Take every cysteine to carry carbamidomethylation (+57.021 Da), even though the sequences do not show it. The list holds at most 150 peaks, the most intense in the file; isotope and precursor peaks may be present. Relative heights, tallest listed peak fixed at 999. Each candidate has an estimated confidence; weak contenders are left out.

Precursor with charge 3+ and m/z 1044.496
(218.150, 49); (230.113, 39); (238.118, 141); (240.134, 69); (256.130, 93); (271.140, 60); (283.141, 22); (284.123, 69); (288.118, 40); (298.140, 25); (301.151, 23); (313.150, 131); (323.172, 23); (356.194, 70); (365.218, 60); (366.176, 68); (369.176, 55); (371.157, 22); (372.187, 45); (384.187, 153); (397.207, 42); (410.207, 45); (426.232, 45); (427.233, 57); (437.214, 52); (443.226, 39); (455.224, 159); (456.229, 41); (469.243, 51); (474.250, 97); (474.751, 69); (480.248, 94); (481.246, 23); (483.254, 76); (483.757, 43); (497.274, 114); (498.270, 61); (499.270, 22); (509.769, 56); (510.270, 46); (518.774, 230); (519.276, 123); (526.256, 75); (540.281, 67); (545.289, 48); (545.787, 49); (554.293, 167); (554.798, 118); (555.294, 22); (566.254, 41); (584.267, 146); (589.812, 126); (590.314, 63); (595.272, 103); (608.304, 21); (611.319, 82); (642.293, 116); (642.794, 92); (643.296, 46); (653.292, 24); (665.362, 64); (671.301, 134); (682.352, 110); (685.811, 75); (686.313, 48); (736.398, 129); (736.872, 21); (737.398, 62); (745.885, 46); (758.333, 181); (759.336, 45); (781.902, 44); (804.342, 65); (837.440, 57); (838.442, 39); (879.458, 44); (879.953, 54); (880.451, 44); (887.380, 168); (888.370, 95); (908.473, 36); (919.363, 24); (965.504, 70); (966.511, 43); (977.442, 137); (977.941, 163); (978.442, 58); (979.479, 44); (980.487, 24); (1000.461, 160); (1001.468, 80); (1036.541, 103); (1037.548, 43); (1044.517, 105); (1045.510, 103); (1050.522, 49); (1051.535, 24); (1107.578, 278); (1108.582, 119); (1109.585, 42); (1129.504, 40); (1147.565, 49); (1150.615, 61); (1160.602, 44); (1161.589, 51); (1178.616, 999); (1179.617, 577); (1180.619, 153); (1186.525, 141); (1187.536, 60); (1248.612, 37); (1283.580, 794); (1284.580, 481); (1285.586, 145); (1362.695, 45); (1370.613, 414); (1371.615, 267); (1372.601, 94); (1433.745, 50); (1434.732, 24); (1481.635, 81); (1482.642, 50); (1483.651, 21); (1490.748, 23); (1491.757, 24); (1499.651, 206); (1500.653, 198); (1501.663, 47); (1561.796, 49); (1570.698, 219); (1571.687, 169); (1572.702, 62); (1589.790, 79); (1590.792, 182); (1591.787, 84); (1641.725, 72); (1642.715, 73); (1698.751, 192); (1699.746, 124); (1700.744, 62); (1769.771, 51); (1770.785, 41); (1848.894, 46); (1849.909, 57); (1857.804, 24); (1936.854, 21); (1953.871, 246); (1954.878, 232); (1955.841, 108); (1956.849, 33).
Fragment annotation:
218.150: y2
365.218: y3
480.248: y4
595.272: y5
298.140: y5++
758.333: y6
887.380: y7
1000.461: y8
1129.504: y9
1186.525: y10
1283.580: y11
642.293: y11++
1370.613: y12
685.811: y12++
1499.651: y13
1570.698: y14
1641.725: y15
1698.751: y16
1769.771: y17
1953.871: y19
977.442: y19++
426.232: b4
497.274: b5
665.362: b7
736.398: b8
837.440: b9
965.504: b10
483.254: b10++
1036.541: b11
518.774: b11++
1107.578: b12
554.293: b12++
1178.616: b13
589.812: b13++
1362.695: b15
1433.745: b16
1490.748: b17
745.885: b17++
1561.796: b18
1848.894: b21
371.157: y6-NH3++
1481.635: y13-H2O
240.134: b5-H2O++
474.250: b10-H2O++
509.769: b11-H2O++
545.289: b12-H2O++
1160.602: b13-H2O
1161.589: b13-NH3
736.872: b17-H2O++
1150.615: a13
230.113: internal-TQ
238.118: internal-APS-H2O
256.130: internal-APS
271.140: internal-QAA
283.141: internal-ATQ-H2O
284.123: internal-PGE
288.118: internal-AES
301.151: internal-ATQ
313.150: internal-PSAG
369.176: internal-PAEA
372.187: internal-AATQ
384.187: internal-PSAGA
397.207: internal-PGEI
455.224: internal-PSAGAA
469.243: internal-PAATQ
540.281: internal-PAATQA
456.229: internal-PSAGAA iso1
474.751: b10-H2O++ iso1
481.246: y4 iso1
483.757: b10++ iso1
510.270: b11-H2O++ iso1
519.276: b11++ iso1
545.787: b12-H2O++ iso1
554.798: b12++ iso1
555.294: b12++ iso2
590.314: b13++ iso1
642.794: y11++ iso1
643.296: y11++ iso2
686.313: y12++ iso1
737.398: b8 iso1
759.336: y6 iso1
838.442: b9 iso1
966.511: b10 iso1
977.941: y19++ iso1
978.442: y19++ iso2
1001.468: y8 iso1
1037.548: b11 iso1
1108.582: b12 iso1
1109.585: b12 iso2
1179.617: b13 iso1
1180.619: b13 iso2
1187.536: y10 iso1
1284.580: y11 iso1
1285.586: y11 iso2
1371.615: y12 iso1
1482.642: y13-H2O iso1
1483.651: y13-H2O iso2
1491.757: b17 iso1
1500.653: y13 iso1
1501.663: y13 iso2
1642.715: y15 iso1
1699.746: y16 iso1
1700.744: y16 iso2
1770.785: y17 iso1
1849.909: b21 iso1
1954.878: y19 iso1
Leading candidate: KPAEAPAATQAAAPSAGAAESPGEIEYDDFAK - very high, 99%
Modified residues: none; Elemental formula: C136H207N35O50; Bonds covered: 25 of 31; Taxon: Myxococcus xanthus; Observed mass: 3130.466 Da

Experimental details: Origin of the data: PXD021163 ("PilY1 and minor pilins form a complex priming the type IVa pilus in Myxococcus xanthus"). The specimen is from Myxococcus xanthus DK 1622. Sample details: strain: DK1622 derivative. Digested with trypsin. Mass spectrometer used: Q Exactive.